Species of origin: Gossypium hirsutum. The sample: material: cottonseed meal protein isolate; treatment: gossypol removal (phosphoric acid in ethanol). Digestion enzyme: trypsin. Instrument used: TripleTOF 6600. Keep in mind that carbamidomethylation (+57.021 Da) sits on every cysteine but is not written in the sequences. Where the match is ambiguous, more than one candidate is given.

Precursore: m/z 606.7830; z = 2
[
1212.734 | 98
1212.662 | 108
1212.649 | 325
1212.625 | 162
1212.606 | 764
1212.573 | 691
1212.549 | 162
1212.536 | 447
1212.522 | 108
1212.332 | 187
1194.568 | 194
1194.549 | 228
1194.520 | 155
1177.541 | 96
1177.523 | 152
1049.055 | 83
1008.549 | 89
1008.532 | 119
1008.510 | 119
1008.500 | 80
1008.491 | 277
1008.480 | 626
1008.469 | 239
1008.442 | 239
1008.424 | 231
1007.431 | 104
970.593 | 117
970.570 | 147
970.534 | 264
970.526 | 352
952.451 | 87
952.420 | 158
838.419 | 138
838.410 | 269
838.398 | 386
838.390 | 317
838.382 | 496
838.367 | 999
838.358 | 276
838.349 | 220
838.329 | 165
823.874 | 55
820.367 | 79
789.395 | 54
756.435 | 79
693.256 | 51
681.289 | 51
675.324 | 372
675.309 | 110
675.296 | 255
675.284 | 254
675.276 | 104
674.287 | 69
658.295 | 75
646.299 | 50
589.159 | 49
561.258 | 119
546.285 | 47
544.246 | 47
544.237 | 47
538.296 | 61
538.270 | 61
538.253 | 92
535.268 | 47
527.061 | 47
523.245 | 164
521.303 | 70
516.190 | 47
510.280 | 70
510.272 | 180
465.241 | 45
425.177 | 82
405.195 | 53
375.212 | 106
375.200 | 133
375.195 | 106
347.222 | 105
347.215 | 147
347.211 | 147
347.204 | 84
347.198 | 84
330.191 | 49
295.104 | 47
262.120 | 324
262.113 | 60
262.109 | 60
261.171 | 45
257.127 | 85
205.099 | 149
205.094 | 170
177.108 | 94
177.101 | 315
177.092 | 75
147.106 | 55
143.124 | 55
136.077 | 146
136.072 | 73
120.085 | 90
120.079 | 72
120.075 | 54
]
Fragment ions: 561.258 (y5); 675.309 (y6 +N); 838.367 (y7 +Y); 1008.480 (y9 +GL); 205.099 (b2 +GF); 262.120 (b3 +G); 375.200 (b4 +L); 538.270 (b5 +Y); 952.420 (b9); 544.237 (y5-NH3); 820.367 (b8-NH3); 177.101 (a2); 347.211 (a4); 510.272 (a5); 1212.573 (precursor); 120.079 (immonium F); 136.077 (immonium Y)
Sequence: GFGLYNGQDNK [0.98]
PTMs: none
Elemental formula: C53H77N15O18
Theoretical neutral mass: 1211.5571 Da
Explained intensity: 27%
Bonds covered: 6 of 10
Measured neutral mass: 1211.551 Da
Specificity: one end was not made by the enzyme